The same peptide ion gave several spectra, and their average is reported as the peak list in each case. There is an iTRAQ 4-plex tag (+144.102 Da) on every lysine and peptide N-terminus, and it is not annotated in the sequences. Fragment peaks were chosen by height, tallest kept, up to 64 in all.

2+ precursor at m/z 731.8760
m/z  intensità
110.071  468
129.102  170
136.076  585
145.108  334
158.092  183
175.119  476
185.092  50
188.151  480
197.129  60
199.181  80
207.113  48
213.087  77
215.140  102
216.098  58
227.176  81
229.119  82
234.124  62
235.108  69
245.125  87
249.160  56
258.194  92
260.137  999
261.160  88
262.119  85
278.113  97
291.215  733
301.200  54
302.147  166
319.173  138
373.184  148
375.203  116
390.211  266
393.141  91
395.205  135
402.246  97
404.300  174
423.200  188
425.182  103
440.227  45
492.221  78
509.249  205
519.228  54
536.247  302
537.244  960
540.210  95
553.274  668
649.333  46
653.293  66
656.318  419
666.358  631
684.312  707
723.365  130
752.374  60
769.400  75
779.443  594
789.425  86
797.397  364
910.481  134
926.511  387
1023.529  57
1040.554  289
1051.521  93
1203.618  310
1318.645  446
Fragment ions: {"y1 +R": 175.12, "y3 +GS": 319.17, "y4 +A": 390.21, "y5 +Y": 553.27, "y6 +I": 666.36, "y7 +L": 779.44, "y8 +F": 926.51, "y9 +N": 1040.55, "y10 +Y": 1203.62, "b1 +D": 260.14, "b2 +Y": 423.20, "b3 +N": 537.24, "b4 +F": 684.31, "b5 +L": 797.40, "b6 +I": 910.48, "y1-NH3": 158.09, "y2-NH3": 245.13, "y3-NH3": 302.15, "y4-NH3": 373.18, "y5-NH3": 536.25, "y6-NH3": 649.33, "y9-NH3": 1023.53, "b3-H2O": 519.23, "a2": 395.21, "a3": 509.25, "a4": 656.32, "a5": 769.40, "precursor-NH3^2+": 723.37, "internal LI-CO": 199.18, "internal YA-CO": 207.11, "internal AGS": 216.10, "internal LI": 227.18, "internal NF-CO": 234.12, "internal YA": 235.11, "internal FL": 261.16, "internal NF": 262.12, "internal YN": 278.11, "internal NFL": 375.20, "internal YNF": 425.18, "imm Y": 136.08, "cleaved tag": 145.11}
First choice: DYNFLIYAGSR (prob. 99%)
Share of listed intensity explained: 74%
Cleavages seen: 9 of 10
Order taken from the database: G9-S10

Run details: The sample is from Plasmodium falciparum. Precursor fragmentation: HCD.